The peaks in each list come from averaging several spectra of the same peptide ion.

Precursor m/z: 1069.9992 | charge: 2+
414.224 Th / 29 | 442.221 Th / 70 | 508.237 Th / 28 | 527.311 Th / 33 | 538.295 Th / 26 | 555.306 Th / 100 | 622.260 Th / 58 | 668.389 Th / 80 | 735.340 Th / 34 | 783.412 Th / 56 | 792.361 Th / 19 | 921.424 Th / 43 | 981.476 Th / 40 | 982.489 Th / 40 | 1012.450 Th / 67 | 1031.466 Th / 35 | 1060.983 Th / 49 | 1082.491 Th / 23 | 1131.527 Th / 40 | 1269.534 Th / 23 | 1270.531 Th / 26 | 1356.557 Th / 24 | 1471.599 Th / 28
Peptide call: GAAEIILDSC(+57.02)TSWLDTDGSK (prob. 90%)
Molecular formula: C90H143N23O35S
Calculated mass: 2137.9838 Da
Explained intensity: 78%
Bond coverage: 9 of 19
Peak labels: y6 622.260, y7 735.340, y8 921.424, y11 1269.534, y12 1356.557, y13 1471.599, b5 442.221, b6 555.306, b7 668.389, b8 783.412, b11 1131.527, b10-H2O 1012.450, a5 414.224, a6 527.311, precursor-H2O 2+ 1060.983, y11 isotope 1270.531

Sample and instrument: The origin of the sample is Zea mays. Fragmentation mode: CID.